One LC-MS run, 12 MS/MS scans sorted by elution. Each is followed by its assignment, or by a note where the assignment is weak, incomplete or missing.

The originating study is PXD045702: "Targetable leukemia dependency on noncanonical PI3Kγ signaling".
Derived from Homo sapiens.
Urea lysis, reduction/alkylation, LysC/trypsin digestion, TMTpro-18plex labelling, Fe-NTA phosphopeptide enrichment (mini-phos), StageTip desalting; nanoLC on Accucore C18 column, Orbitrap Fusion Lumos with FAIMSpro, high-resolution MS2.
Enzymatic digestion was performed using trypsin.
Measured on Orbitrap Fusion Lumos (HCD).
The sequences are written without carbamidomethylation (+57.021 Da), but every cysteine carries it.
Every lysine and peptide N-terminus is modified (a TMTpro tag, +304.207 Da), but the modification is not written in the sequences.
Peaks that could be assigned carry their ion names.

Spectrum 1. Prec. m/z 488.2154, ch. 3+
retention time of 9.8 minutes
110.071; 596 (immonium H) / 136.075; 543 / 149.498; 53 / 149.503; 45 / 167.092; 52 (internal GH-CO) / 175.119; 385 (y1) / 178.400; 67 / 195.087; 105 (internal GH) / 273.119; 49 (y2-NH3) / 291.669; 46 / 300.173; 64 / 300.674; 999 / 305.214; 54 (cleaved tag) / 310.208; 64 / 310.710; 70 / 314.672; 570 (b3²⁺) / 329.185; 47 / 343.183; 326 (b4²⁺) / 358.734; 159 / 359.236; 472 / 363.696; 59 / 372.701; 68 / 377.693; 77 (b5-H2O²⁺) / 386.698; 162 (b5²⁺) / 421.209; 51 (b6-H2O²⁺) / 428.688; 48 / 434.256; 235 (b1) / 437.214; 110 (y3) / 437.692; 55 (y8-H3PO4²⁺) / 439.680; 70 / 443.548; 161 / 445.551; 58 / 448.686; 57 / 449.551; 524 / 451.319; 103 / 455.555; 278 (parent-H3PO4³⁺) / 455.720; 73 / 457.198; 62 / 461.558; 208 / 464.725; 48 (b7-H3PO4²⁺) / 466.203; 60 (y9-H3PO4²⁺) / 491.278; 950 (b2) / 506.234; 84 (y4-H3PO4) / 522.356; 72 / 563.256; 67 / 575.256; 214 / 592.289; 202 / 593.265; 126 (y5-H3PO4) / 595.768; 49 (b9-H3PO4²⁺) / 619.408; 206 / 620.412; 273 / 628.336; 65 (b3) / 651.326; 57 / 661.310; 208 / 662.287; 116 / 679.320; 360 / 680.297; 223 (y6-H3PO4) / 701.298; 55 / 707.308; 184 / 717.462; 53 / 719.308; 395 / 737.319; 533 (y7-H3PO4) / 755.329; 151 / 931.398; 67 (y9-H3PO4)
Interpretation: EGHGSSS[Phospho]FDR
P(correct): 65%
Runners-up: EGHGSS[Phospho]SFDR (30%)
The doubt is over which residue is modified.

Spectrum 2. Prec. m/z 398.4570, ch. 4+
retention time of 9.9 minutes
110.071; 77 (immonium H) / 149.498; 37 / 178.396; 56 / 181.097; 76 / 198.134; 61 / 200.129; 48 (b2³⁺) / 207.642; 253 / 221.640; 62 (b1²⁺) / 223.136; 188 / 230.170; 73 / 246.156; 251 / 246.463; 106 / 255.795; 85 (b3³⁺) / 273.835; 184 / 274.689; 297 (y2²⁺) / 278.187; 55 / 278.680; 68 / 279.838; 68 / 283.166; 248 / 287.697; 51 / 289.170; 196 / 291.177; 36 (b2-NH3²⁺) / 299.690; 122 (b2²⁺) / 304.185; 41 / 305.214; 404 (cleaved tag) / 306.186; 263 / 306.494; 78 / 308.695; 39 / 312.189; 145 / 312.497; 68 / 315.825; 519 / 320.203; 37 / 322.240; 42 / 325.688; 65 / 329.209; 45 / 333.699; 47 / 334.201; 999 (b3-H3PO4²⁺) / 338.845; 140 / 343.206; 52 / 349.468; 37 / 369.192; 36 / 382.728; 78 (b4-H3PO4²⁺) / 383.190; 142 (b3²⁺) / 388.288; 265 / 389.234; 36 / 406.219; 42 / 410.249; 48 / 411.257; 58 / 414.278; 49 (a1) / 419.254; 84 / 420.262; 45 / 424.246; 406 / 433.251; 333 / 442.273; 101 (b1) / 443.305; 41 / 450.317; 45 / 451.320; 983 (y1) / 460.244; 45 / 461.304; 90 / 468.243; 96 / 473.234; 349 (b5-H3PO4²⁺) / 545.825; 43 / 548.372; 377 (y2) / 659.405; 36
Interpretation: HRS[Phospho]PT[Phospho]PK
P(correct): 99%

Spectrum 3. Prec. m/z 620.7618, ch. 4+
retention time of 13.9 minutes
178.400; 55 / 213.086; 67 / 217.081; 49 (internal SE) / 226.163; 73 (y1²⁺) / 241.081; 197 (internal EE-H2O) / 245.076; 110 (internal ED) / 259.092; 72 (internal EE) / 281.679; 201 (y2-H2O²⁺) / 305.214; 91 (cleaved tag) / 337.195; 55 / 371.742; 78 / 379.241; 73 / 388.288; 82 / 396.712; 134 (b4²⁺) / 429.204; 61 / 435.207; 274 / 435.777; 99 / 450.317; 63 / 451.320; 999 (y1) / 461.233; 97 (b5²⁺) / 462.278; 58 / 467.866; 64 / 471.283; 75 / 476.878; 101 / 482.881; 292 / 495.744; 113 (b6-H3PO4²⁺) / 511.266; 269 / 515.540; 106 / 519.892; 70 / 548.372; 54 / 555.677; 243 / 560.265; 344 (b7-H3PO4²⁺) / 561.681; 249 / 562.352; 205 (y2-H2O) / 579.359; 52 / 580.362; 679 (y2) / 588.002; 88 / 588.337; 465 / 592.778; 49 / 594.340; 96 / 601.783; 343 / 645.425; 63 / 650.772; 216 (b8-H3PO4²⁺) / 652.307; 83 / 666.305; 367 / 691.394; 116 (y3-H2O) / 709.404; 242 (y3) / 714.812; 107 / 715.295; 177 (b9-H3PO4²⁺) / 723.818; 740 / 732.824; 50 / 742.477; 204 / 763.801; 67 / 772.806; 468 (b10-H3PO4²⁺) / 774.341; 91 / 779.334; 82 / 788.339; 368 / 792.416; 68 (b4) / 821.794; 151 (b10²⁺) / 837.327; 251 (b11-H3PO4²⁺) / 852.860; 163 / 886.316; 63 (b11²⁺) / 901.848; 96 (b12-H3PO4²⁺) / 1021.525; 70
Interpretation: RSEDES[Phospho]ET[Phospho]EDEEEK
P(correct): 99%

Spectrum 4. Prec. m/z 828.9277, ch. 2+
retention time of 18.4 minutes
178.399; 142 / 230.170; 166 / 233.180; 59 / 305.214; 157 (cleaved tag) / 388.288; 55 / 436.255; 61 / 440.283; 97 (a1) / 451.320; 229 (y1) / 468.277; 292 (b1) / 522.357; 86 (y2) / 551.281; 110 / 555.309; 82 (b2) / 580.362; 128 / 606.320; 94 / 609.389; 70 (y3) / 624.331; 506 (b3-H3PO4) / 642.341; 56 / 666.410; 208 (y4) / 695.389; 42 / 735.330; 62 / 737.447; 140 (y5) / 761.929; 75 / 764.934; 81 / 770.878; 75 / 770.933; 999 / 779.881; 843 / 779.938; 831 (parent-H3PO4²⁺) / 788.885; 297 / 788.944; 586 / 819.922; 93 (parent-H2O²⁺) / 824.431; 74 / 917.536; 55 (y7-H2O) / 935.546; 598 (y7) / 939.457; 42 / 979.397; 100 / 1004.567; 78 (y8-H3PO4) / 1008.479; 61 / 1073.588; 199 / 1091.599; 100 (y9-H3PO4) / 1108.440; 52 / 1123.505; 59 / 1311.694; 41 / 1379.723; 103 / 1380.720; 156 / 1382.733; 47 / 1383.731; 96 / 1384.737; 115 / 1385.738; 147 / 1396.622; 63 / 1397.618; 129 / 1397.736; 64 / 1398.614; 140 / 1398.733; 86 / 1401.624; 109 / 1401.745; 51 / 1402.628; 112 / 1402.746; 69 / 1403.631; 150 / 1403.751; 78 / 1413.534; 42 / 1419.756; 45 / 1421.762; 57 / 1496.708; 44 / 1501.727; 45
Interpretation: YSS[Phospho]PTAGSAK
P(correct): 95%

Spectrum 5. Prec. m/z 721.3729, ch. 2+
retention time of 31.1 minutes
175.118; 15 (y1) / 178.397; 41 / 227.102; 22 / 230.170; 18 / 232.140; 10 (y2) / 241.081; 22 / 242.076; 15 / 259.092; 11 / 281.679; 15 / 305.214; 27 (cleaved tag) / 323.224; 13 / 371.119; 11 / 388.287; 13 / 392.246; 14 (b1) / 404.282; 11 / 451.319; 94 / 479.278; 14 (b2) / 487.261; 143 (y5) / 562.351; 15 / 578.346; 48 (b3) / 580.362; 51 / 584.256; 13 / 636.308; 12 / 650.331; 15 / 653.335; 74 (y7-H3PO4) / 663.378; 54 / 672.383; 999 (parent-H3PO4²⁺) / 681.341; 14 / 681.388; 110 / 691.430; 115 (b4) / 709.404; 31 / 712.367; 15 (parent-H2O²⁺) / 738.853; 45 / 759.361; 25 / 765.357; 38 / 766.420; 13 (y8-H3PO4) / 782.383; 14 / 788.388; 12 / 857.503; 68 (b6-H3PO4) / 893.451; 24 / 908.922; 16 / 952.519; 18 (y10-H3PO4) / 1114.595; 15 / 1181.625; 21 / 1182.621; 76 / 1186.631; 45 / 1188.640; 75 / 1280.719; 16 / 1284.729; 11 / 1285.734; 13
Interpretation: SSVLPS[Phospho]PSAGR
P(correct): 99%

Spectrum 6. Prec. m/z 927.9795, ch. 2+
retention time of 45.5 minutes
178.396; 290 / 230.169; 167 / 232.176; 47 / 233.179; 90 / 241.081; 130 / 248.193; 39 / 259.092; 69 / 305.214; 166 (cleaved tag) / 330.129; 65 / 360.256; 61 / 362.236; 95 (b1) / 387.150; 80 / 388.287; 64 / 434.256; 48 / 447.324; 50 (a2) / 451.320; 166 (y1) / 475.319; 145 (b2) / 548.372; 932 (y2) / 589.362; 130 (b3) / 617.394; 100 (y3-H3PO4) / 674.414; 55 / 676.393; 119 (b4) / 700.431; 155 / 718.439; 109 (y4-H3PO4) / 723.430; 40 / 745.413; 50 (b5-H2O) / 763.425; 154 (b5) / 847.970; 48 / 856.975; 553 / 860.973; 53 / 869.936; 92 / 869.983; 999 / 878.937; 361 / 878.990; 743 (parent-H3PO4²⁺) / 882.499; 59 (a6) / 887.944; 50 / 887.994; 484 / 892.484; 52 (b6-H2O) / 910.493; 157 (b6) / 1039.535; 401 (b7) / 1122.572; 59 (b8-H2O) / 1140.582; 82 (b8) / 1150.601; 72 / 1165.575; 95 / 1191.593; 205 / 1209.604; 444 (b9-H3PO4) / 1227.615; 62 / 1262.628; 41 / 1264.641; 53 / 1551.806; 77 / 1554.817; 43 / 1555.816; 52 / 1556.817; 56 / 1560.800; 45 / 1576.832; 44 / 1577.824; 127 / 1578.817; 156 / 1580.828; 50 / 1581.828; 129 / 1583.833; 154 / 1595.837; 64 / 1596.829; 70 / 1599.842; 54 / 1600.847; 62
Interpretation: GLNSSFETS[Phospho]PK
P(correct): 99%

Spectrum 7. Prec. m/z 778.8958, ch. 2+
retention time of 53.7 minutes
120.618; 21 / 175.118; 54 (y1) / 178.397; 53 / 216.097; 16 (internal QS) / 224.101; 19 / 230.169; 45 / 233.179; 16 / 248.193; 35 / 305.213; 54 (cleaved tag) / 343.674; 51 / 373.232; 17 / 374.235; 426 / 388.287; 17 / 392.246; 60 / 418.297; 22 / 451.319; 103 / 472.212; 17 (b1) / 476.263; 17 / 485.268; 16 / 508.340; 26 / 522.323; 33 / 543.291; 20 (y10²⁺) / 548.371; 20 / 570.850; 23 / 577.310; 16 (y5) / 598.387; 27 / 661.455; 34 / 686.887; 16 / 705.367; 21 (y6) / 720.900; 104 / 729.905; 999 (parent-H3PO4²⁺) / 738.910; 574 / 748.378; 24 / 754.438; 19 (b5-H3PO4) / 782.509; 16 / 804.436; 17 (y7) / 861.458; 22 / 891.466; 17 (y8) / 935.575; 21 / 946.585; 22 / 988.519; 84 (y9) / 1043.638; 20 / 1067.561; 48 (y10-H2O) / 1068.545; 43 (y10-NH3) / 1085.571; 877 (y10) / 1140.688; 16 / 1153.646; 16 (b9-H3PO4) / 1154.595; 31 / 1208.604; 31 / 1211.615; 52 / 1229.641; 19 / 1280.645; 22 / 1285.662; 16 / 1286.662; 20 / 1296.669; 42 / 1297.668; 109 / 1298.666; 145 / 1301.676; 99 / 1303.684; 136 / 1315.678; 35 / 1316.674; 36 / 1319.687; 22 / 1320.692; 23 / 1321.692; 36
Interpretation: S[Phospho]PPSVQSLAMR
P(correct): 99%

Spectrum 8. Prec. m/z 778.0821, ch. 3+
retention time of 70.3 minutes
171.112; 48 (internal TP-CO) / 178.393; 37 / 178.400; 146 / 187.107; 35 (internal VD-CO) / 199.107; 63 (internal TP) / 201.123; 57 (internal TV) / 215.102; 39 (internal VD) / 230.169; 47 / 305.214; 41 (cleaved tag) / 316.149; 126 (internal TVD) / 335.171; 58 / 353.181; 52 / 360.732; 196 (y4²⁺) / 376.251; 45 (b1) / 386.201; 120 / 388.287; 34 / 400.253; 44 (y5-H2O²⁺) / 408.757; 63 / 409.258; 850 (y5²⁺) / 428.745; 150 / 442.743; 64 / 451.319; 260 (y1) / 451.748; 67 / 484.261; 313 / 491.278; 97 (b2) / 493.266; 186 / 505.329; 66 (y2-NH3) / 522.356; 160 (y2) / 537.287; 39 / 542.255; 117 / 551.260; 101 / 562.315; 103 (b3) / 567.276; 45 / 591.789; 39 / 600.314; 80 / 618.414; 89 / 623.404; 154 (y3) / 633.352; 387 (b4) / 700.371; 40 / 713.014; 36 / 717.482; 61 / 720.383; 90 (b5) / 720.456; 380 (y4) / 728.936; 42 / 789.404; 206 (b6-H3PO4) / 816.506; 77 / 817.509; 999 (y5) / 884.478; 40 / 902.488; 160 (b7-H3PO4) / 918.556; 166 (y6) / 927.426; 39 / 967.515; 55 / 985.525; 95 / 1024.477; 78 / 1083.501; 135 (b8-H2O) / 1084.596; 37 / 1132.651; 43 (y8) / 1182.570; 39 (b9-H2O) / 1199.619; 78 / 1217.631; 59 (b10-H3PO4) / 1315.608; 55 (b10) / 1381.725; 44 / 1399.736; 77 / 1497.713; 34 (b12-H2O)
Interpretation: ADAASS[Phospho]LTVDVTPPTAK
P(correct): 98%

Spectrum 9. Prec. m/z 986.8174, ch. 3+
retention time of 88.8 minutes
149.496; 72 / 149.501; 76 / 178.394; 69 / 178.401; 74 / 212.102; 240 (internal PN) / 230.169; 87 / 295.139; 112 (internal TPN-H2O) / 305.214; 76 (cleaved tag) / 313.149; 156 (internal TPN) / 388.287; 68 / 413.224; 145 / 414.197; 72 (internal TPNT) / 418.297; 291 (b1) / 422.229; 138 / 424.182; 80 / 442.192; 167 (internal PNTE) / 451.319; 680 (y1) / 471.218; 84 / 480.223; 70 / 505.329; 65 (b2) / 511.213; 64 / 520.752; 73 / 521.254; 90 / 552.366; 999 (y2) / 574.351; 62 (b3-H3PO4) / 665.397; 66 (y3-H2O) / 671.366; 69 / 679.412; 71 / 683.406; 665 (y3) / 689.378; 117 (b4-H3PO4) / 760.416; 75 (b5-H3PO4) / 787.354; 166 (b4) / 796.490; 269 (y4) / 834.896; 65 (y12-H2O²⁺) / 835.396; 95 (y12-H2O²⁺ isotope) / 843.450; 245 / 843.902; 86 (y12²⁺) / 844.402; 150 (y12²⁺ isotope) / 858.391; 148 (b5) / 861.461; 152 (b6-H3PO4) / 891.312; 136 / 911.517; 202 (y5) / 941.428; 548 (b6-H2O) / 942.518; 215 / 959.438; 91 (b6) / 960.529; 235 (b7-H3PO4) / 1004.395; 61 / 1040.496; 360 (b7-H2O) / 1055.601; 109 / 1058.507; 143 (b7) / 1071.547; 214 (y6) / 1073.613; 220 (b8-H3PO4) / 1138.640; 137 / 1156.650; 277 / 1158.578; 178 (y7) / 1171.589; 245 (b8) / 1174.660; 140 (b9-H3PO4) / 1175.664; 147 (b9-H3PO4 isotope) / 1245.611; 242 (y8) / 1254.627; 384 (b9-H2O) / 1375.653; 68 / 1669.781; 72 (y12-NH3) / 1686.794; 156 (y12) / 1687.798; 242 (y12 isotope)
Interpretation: LSS[Phospho]DATVLTPNTESSCDLMTK
P(correct): 95%

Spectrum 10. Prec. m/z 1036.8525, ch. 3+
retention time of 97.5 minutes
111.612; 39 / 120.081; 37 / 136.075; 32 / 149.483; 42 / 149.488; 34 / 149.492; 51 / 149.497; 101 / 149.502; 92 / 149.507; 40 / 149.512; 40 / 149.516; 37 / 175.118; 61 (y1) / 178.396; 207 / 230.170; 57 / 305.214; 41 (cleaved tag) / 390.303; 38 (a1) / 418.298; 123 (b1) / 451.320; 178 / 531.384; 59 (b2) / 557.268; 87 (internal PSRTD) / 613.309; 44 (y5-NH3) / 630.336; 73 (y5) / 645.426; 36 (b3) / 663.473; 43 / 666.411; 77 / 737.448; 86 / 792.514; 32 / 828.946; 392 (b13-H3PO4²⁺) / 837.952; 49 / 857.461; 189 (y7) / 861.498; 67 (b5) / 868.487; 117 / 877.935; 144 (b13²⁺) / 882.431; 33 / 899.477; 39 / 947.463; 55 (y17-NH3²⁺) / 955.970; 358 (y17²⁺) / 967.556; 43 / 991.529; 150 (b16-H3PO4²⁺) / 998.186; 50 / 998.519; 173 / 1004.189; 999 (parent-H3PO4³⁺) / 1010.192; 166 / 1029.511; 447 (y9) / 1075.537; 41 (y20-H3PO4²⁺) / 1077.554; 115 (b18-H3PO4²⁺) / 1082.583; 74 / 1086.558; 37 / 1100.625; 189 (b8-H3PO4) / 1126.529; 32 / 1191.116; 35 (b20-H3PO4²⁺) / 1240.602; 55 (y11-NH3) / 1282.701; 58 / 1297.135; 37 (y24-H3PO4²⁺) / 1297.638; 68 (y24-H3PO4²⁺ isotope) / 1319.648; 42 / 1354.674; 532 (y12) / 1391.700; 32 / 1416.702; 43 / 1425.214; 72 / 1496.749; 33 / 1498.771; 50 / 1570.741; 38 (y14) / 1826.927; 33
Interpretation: LINSELGS[Phospho]PSRTDPLDGDVQPATWR
P(correct): 90%

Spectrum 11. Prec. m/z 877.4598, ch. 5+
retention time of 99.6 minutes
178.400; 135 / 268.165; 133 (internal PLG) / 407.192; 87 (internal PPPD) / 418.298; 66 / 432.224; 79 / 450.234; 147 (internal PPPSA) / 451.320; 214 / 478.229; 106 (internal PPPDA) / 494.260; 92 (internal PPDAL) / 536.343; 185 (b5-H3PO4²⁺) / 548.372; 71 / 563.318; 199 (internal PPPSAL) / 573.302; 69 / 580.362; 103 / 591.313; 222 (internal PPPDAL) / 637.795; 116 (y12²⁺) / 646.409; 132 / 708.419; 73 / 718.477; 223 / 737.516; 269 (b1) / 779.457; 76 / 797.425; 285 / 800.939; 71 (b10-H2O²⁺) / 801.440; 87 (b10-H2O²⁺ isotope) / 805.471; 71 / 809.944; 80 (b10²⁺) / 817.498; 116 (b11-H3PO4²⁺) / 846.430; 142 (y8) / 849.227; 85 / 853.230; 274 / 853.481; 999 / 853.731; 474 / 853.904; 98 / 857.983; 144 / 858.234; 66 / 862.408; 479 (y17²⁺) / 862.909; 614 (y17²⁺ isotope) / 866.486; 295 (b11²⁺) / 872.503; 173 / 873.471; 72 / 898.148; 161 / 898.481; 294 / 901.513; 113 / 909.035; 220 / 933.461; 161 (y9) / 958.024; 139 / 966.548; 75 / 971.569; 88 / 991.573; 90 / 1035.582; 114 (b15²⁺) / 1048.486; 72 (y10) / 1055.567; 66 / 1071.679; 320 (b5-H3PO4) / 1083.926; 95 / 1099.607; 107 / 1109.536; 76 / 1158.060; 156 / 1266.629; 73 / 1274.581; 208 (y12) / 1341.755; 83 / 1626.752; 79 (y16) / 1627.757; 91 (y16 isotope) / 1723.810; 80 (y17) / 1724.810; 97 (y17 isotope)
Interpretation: KPPGT[Phospho]PPPSALPLGAPPPDALPPGPTPEDSPSLETGSR
P(correct): 90%

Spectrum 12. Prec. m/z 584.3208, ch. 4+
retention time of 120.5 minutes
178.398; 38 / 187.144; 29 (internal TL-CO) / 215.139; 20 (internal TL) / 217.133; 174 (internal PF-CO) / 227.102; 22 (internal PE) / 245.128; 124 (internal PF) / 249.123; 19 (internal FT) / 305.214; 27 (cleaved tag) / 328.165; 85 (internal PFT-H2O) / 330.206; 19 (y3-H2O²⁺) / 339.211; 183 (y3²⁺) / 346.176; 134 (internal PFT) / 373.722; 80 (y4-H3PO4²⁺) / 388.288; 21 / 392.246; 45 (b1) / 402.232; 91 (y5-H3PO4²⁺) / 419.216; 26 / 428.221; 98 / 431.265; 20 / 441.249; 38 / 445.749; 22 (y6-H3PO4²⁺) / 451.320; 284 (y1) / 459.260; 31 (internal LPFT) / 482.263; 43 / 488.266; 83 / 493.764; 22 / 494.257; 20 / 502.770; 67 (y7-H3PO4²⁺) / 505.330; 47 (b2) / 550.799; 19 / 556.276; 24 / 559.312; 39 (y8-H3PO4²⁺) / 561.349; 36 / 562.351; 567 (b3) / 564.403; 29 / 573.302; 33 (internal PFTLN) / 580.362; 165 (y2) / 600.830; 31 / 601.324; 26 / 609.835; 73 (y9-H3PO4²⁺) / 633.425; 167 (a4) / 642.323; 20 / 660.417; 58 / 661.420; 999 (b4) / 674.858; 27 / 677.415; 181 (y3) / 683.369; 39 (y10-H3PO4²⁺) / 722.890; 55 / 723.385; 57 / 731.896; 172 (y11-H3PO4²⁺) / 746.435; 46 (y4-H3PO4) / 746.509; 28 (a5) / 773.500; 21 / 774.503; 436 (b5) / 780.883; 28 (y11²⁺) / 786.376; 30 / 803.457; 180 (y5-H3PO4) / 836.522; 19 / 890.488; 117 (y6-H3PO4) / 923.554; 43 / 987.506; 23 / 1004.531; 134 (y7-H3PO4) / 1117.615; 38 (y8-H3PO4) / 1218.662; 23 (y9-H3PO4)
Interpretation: SLGVLPFTLNSGS[Phospho]PEK
P(correct): 99%